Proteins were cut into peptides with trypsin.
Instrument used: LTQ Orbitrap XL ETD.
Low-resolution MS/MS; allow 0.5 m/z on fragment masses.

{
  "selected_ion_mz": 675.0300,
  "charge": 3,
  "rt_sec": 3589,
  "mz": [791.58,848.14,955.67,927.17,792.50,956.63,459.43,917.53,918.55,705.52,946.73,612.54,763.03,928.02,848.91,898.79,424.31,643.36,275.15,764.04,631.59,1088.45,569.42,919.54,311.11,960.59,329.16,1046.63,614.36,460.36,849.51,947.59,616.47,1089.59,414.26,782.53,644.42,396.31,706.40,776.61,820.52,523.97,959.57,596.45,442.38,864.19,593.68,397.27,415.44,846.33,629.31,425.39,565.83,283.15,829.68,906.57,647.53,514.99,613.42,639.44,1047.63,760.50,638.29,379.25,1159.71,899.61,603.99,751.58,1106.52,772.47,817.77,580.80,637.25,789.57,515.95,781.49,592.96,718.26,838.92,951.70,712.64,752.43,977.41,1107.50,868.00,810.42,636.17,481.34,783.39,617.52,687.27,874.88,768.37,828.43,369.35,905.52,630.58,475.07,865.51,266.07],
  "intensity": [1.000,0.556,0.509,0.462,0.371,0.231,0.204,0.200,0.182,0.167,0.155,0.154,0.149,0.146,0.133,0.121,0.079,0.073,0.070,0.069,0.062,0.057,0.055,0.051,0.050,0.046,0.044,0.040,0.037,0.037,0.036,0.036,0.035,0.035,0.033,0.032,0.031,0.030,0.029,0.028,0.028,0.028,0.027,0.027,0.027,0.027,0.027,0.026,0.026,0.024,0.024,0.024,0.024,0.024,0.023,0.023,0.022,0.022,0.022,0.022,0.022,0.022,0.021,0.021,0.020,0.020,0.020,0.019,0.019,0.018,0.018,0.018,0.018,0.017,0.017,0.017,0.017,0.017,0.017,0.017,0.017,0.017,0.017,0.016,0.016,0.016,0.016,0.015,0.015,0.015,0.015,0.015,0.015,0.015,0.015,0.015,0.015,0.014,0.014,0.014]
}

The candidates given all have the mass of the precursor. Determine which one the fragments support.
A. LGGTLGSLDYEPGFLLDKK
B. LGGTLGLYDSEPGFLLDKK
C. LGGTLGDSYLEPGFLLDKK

C
Series b and y, matched ions: 17 for A, 19 for B and 22 for C.

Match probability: 0.99
Marked peaks:
  791.58 y14 2+
  848.14 y15 2+
  955.67 y18 2+
  927.17 y17 2+
  459.43 y8 2+
  917.53 y8
  705.52 y12 2+
  946.73 y18-H2O 2+
  612.54 y17-H2O 3+
  763.03 y13 2+
  898.79 y16 2+
  275.15 y2
  311.11 b4-H2O
  329.16 b4
  1046.63 y9
  614.36 b7
  616.47 y5
  820.52 y7
  523.97 y9 2+
  442.38 b5
  1047.63 y9 isotope
  1159.71 y10
  617.52 y5 isotope